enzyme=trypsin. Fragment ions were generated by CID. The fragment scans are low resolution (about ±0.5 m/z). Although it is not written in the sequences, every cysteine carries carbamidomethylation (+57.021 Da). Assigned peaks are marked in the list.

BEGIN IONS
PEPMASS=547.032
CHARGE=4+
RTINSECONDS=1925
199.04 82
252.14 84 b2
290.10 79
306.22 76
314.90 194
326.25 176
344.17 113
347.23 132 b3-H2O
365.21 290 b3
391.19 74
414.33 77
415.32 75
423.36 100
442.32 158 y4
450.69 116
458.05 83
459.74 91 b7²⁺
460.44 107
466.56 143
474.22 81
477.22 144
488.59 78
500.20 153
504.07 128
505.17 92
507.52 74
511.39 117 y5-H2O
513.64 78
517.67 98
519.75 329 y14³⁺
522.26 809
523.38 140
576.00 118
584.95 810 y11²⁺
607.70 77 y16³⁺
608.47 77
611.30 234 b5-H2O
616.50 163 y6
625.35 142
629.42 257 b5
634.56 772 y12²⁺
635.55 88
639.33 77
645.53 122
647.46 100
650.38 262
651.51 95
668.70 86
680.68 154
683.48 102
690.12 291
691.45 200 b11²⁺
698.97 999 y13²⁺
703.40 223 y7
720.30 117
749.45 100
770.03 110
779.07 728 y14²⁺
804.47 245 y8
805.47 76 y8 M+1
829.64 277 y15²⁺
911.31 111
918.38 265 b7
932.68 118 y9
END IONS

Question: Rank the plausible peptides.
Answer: {"HNLYTCEVVHKTSSSPVVK": 0.99}

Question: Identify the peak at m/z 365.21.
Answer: m/z 365.21 is b3: the first 3 residues (HNL), charge 1+.